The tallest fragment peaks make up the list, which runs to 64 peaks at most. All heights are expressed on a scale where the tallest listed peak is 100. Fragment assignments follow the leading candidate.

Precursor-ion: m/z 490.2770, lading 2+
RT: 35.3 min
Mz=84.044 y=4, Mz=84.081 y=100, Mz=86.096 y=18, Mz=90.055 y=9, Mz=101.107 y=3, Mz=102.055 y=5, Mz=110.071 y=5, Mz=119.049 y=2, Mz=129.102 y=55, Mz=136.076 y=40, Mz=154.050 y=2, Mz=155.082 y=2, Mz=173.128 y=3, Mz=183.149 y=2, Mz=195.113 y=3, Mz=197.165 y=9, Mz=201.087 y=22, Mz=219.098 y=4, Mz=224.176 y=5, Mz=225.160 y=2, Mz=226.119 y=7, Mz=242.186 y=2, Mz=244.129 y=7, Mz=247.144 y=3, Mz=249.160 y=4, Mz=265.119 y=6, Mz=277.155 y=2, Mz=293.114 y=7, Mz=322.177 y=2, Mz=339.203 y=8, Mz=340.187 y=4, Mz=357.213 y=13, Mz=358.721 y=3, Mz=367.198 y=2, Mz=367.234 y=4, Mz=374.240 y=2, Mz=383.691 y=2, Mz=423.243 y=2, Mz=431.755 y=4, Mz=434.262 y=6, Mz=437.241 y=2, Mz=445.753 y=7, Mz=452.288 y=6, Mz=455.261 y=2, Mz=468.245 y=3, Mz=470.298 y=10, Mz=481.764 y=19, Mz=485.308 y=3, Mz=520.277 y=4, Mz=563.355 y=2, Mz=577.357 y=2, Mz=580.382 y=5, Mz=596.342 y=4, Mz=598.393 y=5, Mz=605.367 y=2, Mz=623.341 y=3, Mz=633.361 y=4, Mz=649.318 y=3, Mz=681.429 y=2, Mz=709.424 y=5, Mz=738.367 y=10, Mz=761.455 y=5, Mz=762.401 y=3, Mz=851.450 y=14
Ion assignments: 84.044 E-H2O immonium, 84.081 K-NH3 immonium, 86.096 L/I immonium, 90.055 y1, 101.107 a1, 102.055 E immonium, 136.076 Y immonium, 201.087 y2-H2O, 219.098 y2, 224.176 b2-H2O, 225.160 b2-NH3, 242.186 b2, 339.203 b3-H2O, 340.187 b3-NH3, 357.213 b3, 437.241 b7-NH3 2+, 445.753 b7 2+, 470.298 int LDKL, 481.764 precursor-NH3 2+, 485.308 b4, 520.277 int DKLY, 580.382 b5-H2O, 598.393 b5, 623.341 y5, 738.367 y6, 761.455 b6, 851.450 y7
Match: KLDKLYEA, very strong, 99%
Modified residues: none
Theoretical neutral mass: 978.5386 Da
Precursor error: +0.9 ppm
Matched intensity: 64%
Bond coverage: 7 of 7
Protein match: Cell division cycle protein 16 homolog (CDC16, Q13042)
Residues: 64-71
Species: Homo sapiens
Measured neutral mass: 978.539 Da

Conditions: The origin of the sample is Homo sapiens. Conditions of this sample: run type: fraction series; strain: SK-N-MC expressing HLA-A*02:01; material: cells; health: Ewing sarcoma; treatment: interferon gamma; dose: 100 IU/mL; time: 24 h; extract: HLA class I peptides (bb7.2 immunoprecipitation); fraction: 4. No protease digestion was performed before the peptides were measured. Run on Orbitrap Fusion, fragmented with HCD.